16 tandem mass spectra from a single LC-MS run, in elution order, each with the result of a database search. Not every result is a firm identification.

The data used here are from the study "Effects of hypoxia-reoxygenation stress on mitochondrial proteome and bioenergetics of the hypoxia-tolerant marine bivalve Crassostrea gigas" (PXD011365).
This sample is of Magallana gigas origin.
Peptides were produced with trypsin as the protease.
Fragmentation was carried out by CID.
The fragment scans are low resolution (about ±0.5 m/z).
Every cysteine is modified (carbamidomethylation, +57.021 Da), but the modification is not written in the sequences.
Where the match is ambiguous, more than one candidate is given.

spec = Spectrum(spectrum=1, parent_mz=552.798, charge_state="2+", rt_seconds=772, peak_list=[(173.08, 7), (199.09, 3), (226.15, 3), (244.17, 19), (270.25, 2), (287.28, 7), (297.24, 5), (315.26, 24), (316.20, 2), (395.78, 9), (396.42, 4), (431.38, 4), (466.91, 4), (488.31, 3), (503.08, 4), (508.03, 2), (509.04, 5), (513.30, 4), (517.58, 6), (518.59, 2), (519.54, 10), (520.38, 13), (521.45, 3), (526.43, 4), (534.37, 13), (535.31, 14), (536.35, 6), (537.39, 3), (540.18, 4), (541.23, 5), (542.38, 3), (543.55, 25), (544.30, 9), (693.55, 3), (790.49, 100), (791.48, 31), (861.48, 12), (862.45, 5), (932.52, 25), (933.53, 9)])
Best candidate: TAAAPSSTVATK (90%)
Explained peaks: 173.08: b2; 226.15: b3-H2O; 244.17: b3; 287.28: a4; 297.24: b4-H2O; 315.26: b4; 395.78: y8++; 431.38: y9++; 466.91: y10++; 519.54: y5; 693.55: y7; 790.49: y8; 791.48: y8 M+1; 861.48: y9; 862.45: y9 M+1; 932.52: y10; 933.53: y10 M+1

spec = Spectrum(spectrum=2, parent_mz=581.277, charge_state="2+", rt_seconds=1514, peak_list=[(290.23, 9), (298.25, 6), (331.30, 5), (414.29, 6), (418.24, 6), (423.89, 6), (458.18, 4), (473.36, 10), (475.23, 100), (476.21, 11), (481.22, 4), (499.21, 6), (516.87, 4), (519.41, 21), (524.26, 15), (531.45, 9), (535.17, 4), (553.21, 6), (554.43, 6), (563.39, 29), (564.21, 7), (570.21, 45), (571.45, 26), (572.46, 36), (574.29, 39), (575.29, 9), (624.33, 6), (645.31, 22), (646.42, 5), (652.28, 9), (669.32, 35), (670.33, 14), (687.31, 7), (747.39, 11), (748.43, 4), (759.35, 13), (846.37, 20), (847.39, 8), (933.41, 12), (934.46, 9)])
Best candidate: ESVSNAVGQDR (99%)
Explained peaks: 290.23: y2; 298.25: b3-H2O; 418.24: y3; 423.89: y8++; 458.18: y4-NH3; 473.36: y9++; 475.23: y4; 476.21: y4 M+1; 499.21: b5-H2O; 516.87: y10++; 570.21: b6-H2O; 572.46: precursor-H2O++; 574.29: y5; 575.29: y5 M+1; 645.31: y6; 646.42: y6 M+1; 669.32: b7-H2O; 687.31: b7; 759.35: y7; 846.37: y8; 847.39: y8 M+1

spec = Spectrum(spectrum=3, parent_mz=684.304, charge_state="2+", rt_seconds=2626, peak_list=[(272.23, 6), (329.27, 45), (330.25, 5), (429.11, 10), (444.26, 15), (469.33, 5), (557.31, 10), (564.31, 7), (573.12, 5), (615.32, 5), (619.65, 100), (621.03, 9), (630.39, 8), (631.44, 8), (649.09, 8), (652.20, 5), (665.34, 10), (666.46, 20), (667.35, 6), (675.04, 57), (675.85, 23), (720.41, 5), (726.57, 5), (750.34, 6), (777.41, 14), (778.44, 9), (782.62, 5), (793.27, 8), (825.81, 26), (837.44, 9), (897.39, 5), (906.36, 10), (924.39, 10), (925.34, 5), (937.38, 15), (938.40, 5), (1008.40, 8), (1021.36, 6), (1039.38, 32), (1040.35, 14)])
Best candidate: AGSGSACGYIDPGR (99%)
Explained peaks: 329.27: y3; 444.26: y4; 469.33: y8++; 557.31: y5; 573.12: b7-H2O; 649.09: y13++; 675.04: precursor-H2O++; 720.41: y6; 777.41: y7; 778.44: y7 M+1; 793.27: b9-H2O; 906.36: b10-H2O; 924.39: b10; 925.34: b10 M+1; 937.38: y8; 938.40: y8 M+1; 1008.40: y9; 1021.36: b11-H2O; 1039.38: b11; 1040.35: b11 M+1

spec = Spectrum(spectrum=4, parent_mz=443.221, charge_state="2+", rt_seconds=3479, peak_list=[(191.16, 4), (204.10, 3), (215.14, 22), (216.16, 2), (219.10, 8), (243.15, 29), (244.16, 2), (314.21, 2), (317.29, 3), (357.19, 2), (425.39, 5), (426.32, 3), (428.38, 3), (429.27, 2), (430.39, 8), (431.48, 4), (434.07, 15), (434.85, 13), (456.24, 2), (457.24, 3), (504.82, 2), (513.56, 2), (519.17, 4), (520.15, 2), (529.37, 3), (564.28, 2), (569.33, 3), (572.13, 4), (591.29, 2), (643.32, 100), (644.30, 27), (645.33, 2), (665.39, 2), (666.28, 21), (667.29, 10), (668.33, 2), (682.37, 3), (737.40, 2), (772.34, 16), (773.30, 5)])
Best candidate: IEADFYK (95%)
Explained peaks: 215.14: a2; 243.15: b2; 314.21: b3; 434.07: precursor-H2O++; 457.24: y3; 643.32: y5; 644.30: y5 M+1; 772.34: y6; 773.30: y6 M+1

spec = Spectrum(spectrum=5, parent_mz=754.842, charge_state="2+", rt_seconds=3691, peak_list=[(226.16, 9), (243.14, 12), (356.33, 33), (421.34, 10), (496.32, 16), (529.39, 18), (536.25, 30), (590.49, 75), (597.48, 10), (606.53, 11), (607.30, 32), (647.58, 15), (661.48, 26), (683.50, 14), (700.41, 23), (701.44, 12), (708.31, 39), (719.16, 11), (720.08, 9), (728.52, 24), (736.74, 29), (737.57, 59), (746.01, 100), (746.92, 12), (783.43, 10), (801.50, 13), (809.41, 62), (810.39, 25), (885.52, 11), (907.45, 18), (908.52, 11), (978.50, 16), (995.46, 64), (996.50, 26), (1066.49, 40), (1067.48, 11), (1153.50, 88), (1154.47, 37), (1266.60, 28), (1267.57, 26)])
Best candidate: NQISAWTTADNCK (99%)
Explained peaks: 226.16: b2-NH3; 243.14: b2; 356.33: b3; 421.34: y3; 496.32: b5-H2O; 536.25: y4; 607.30: y5; 700.41: b6; 701.44: b6 M+1; 708.31: y6; 746.01: precursor-H2O++; 783.43: b7-H2O; 801.50: b7; 809.41: y7; 810.39: y7 M+1; 885.52: b8-NH3; 978.50: y8-NH3; 995.46: y8; 996.50: y8 M+1; 1066.49: y9; 1067.48: y9 M+1; 1153.50: y10; 1154.47: y10 M+1; 1266.60: y11; 1267.57: y11 M+1

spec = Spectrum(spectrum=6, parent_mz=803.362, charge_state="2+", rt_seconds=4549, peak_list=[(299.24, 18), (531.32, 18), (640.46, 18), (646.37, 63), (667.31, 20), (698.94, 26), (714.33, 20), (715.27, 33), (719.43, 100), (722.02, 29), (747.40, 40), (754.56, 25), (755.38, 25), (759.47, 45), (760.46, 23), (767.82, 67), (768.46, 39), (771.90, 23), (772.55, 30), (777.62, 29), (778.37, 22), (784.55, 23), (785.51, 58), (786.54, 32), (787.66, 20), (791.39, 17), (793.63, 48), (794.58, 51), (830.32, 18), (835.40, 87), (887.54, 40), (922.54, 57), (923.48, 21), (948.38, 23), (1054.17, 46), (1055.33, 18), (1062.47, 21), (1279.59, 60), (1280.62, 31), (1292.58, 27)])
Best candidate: YYGGNEYIDQVER (99%)
Explained peaks: 299.24: a2; 531.32: y4; 640.46: y11++; 646.37: y5; 667.31: b6-NH3; 722.02: y12++; 759.47: y6; 760.46: y6 M+1; 794.58: precursor-H2O++; 830.32: b7-NH3; 922.54: y7; 923.48: y7 M+1; 1279.59: y11; 1280.62: y11 M+1

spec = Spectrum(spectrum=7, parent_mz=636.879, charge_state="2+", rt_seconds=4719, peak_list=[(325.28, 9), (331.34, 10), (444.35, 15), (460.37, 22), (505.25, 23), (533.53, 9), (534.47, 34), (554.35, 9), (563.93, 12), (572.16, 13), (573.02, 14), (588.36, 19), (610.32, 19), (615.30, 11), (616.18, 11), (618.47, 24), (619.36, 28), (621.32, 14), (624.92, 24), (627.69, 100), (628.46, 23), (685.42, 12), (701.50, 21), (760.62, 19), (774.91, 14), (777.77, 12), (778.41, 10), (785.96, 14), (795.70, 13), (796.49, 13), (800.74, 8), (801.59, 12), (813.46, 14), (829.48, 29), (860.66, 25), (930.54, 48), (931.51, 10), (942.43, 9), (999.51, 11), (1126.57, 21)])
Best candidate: GATITQIQTLVK (99%)
Explained peaks: 325.28: b4-H2O; 444.35: b5; 460.37: y4; 554.35: b6-H2O; 572.16: b6; 573.02: y10++; 588.36: y5; 627.69: precursor-H2O++; 685.42: b7; 701.50: y6; 796.49: b8-NH3; 813.46: b8; 829.48: y7; 930.54: y8; 931.51: y8 M+1; 1126.57: b11

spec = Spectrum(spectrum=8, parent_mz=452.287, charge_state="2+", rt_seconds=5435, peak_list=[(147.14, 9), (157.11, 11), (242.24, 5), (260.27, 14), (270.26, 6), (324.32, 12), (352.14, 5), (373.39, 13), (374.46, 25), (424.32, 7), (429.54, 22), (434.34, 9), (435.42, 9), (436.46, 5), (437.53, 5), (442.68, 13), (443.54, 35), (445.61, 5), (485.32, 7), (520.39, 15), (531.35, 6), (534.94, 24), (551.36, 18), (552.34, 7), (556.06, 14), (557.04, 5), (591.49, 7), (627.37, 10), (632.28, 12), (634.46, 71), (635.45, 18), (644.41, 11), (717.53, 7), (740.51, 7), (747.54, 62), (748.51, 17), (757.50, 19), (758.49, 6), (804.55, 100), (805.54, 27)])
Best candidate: VGINFIIK (99%)
Explained peaks: 147.14: y1; 157.11: b2; 260.27: y2; 270.26: b3; 373.39: y3; 374.46: y6++; 443.54: precursor-H2O++; 520.39: y4; 531.35: b5; 627.37: b6-NH3; 634.46: y5; 635.45: y5 M+1; 644.41: b6; 740.51: b7-NH3; 747.54: y6; 748.51: y6 M+1; 757.50: b7; 758.49: b7 M+1; 804.55: y7; 805.54: y7 M+1

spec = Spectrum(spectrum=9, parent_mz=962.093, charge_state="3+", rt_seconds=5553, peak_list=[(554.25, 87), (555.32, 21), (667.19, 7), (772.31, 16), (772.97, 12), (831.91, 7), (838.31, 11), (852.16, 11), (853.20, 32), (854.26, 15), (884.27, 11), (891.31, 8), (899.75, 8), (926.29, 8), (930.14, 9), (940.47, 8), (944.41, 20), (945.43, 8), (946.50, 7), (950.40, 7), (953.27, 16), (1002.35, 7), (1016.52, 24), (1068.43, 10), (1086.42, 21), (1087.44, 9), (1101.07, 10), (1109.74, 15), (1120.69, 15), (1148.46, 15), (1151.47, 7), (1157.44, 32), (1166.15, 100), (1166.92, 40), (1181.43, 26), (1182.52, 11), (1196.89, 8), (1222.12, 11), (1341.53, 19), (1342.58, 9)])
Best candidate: HNNCDIVSQICPCSISDGCLPPNAR (90%)
Explained peaks: 554.25: y5; 555.32: y5 M+1; 667.19: y6; 772.31: y14++; 852.16: y15++; 853.20: b7; 854.26: b7 M+1; 884.27: y8; 899.75: b15++ or y16-H2O++; 940.47: b8; 1016.52: y18++; 1068.43: b9 or y10-H2O; 1086.42: y10; 1087.44: y10 M+1; 1109.74: b19++; 1157.44: b20-H2O++ or b20-NH3++; 1166.15: b20++; 1181.43: b10; 1341.53: b11; 1342.58: b11 M+1

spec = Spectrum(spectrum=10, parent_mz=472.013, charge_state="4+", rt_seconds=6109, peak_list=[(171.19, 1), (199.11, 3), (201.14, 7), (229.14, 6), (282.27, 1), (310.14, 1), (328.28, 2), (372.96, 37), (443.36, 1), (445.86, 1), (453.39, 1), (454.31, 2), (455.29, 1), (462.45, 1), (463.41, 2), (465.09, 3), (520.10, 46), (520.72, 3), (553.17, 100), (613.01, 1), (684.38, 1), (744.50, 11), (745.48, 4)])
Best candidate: YIPEEILAPIETDLIR (60%)
Explained peaks: 201.14: y3++; 465.09: b8++

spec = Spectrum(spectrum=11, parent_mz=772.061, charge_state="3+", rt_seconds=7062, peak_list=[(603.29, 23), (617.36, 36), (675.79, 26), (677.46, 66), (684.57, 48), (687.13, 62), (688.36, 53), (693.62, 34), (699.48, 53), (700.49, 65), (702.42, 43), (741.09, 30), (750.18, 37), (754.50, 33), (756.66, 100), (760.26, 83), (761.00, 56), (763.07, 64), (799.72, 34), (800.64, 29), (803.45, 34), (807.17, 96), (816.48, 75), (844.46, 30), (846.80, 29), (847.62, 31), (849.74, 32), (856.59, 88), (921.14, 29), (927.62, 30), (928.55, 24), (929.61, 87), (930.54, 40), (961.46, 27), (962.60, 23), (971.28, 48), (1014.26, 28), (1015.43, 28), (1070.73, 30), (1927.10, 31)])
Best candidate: GVDLAM[Oxidation]VTGTGPNGVIQADDVLR (90%)
Explained peaks: 603.29: b6; 617.36: y5; 677.46: y13++; 684.57: b15-H2O++; 693.62: b15++; 702.42: b7; 741.09: b16-H2O++; 750.18: b16++; 756.66: y15++; 803.45: b8; 807.17: y16++; 816.48: y7; 849.74: b18++; 856.59: y17++; 921.14: y18-H2O++; 929.61: y8; 930.54: y8 M+1; 961.46: b10; 1014.26: b21++; 1070.73: b22++

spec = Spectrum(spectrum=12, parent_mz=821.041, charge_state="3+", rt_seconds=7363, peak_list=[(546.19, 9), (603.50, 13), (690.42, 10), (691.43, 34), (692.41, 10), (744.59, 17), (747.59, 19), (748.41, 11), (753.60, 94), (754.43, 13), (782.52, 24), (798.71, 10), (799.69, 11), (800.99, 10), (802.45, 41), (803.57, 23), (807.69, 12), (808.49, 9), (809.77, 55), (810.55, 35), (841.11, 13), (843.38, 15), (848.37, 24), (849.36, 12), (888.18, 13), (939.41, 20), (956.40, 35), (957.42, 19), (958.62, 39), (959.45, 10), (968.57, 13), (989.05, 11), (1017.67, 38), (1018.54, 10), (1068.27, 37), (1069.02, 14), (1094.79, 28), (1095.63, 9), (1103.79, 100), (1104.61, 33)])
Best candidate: SDDNNPSLIGENPFLTEENAER (90%)
Explained peaks: 546.19: b5; 603.50: y10++; 753.60: y13++; 807.69: b15++; 809.77: y14++; 843.38: b8; 848.37: y7; 849.36: y7 M+1; 939.41: b9-NH3; 956.40: b9; 957.42: b9 M+1; 958.62: y17++

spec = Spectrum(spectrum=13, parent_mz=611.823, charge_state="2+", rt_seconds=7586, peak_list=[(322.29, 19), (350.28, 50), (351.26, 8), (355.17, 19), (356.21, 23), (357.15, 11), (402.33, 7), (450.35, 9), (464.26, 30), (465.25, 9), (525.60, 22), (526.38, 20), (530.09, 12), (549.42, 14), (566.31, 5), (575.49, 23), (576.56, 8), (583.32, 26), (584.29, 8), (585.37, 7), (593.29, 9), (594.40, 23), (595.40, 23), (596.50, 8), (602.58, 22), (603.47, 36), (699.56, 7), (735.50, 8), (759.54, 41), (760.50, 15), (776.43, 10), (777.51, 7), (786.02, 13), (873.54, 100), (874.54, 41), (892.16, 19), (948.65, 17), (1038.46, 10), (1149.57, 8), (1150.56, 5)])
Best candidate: YWNFPLLNR (95%)
Explained peaks: 322.29: a2; 350.28: b2; 351.26: b2 M+1; 402.33: y3; 464.26: b3; 465.25: b3 M+1; 583.32: a4; 593.29: b4-H2O; 594.40: b4-NH3 or y5-H2O; 759.54: y6; 760.50: y6 M+1; 873.54: y7; 874.54: y7 M+1

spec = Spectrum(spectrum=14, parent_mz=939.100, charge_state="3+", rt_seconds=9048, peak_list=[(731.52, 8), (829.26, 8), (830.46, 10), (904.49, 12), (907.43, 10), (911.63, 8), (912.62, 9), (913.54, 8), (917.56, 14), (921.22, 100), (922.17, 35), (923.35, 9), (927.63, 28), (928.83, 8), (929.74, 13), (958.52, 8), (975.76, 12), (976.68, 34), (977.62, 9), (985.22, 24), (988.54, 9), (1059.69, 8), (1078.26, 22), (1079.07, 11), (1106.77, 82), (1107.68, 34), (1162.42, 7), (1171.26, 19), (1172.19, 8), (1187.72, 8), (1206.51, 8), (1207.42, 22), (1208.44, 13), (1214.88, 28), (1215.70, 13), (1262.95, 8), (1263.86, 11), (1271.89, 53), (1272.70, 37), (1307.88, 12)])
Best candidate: CINSEGWQPNMILDDGGDATHLMLK (90%)
Explained peaks: 911.63: y8-NH3; 921.22: y17++; 958.52: b8-NH3; 985.22: y18++; 1078.26: y19++; 1106.77: y20++; 1162.42: y21-H2O++; 1171.26: y21++; 1214.88: y22++; 1262.95: y23-H2O++; 1271.89: y23++

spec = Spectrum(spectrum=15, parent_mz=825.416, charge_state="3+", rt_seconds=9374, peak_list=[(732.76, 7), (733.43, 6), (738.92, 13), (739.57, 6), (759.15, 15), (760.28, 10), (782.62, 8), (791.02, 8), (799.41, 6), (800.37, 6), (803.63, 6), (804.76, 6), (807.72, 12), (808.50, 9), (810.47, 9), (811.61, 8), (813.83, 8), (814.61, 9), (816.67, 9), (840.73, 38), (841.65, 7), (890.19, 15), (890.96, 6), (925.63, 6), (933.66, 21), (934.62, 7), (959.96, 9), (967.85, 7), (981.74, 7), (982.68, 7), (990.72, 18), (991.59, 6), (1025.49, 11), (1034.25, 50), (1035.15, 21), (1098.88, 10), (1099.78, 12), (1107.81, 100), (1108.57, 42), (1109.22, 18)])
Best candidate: FLFSNSVYGDSFSQLVAHITNK (90%)
Explained peaks: 738.92: y20+++; 759.15: y14++; 782.62: y7; 840.73: y15++; 890.19: y16++; 933.66: y17++; 990.72: y18++; 1034.25: y19++; 1107.81: y20++ or b20++

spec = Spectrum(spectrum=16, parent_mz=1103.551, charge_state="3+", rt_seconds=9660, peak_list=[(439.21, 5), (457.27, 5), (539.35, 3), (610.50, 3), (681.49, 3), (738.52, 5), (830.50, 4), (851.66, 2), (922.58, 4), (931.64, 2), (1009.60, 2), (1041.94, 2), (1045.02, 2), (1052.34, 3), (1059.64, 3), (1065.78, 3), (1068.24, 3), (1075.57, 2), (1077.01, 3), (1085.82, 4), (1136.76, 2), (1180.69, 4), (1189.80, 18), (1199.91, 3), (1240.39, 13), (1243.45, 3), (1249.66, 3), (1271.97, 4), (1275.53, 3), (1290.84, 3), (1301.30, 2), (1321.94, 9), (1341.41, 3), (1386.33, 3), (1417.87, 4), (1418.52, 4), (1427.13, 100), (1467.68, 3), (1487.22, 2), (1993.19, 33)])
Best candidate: [Acetyl]-ANTQPIYTPFFGSMGATAAIAFSALGAAYGTAK (90%)
Explained peaks: 439.21: b4-H2O; 457.27: b4; 539.35: y5; 610.50: y6; 681.49: y7; 738.52: y8; 830.50: b7; 851.66: y9; 922.58: y10; 931.64: b8; 1009.60: y11; 1077.01: b21++; 1180.69: y25-H2O++; 1189.80: y25++; 1240.39: y26++; 1321.94: y27++; 1341.41: b27-H2O++; 1417.87: y29-H2O++; 1427.13: y29++